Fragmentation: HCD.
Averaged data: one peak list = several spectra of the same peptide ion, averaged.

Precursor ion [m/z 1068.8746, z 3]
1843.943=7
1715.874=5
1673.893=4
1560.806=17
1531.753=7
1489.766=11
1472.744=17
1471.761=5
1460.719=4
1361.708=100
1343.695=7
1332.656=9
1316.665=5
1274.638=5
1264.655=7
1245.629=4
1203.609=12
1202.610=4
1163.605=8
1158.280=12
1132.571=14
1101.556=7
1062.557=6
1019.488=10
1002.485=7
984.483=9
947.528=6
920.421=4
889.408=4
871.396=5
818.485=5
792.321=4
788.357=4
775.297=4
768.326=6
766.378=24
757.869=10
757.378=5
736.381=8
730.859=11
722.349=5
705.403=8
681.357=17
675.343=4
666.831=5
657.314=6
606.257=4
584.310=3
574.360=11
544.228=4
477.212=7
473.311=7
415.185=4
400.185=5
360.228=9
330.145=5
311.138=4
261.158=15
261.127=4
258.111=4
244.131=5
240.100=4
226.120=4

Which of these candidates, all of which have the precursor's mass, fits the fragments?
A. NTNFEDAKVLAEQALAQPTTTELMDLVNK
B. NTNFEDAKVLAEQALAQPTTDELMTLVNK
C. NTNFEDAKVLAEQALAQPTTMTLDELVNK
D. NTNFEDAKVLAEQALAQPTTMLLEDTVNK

B, i.e. NTNFEDAKVLAEQALAQPTTDELMTLVNK. Totals of matched b and y ions: 28 for A, 32 for B, 28 for C and 27 for D.

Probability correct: 99%
Identified fragments:
226.120	int(QP)
240.100	int(EQ-H2O)
244.131	y2-NH3
258.111	int(EQ)
261.158	y2
330.145	b3
360.228	y3
400.185	int(AEQA)
415.185	int(PTTD)
473.311	y4
477.212	b4
544.228	int(PTTDE)
574.360	y5
606.257	b5
657.314	int(PTTDEL)
666.831	b12++
681.357	y12++
705.403	y6
722.349	b13-NH3++
730.859	b13++
736.381	y13-H2O++
757.378	b14-H2O++
757.869	b14-NH3++
766.378	b14++
775.297	b7-NH3
792.321	b7
818.485	y7
920.421	b8
947.528	y8
1019.488	b9
1062.557	y9
1132.571	b10
1163.605	y10
1203.609	b11
1264.655	y11
1332.656	b12
1343.695	y12-H2O
1361.708	y12
1460.719	b13
1471.761	y13-H2O
1472.744	b27++
1489.766	y13
1531.753	b14
1560.806	y14
1673.893	y15
1715.874	b16
1843.943	b17